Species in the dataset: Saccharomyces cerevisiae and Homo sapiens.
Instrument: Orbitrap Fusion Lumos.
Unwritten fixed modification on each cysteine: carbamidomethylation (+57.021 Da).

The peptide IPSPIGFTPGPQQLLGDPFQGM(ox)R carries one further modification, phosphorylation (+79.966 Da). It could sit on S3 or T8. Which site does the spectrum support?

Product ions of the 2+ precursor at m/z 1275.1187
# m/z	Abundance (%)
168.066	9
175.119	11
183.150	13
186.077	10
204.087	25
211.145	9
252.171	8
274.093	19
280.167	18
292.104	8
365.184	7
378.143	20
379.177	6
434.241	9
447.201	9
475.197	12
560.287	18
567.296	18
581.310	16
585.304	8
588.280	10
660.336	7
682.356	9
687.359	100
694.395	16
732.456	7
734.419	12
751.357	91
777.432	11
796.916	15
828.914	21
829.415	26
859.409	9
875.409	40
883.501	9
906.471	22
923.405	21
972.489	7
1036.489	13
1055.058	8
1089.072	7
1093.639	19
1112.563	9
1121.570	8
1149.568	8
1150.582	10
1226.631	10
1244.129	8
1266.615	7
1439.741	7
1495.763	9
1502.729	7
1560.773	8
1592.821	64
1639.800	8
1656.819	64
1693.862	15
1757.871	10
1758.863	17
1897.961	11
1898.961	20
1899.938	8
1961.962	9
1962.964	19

Compatible with b3 at 378.143, b4 at 475.197 and y16 at 1757.871: S3. Not compatible: T8. Answer: S3 (IPS(ph)PIGFTPGPQQLLGDPFQGM(ox)R).

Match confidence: confident
Peak labels: 687.36 y6-CH4SO, 751.36 y6, 1656.82 y15, 1592.82 y15-CH4SO, 875.41 b8-H2O, 829.42 y15^2 isotope, 923.41 y8, 828.91 y15^2, 1898.96 y18-CH4SO isotope, 378.14 b3, 1962.96 y18 isotope, 560.29 a5, 280.17 b3-H3PO4, 1758.86 y16 isotope, 694.40 b7-H3PO4, 796.92 y15-CH4SO^2, 1693.86 y16-CH4SO, 183.15 a2, 1036.49 y9, 475.20 b4, 175.12 y1, 1897.96 y18-CH4SO, 1757.87 y16, 1150.58 y10 isotope, 588.28 b5, 859.41 y8-CH4SO, 447.20 a4, 1961.96 y18, 1495.76 y14-CH4SO, 211.15 b2, 1639.80 y15-NH3, 1149.57 y10, 1899.94 y18-CH4SO 2nd isotope, 972.49 y9-CH4SO, 1266.62 p-NH3^2, 379.18 y3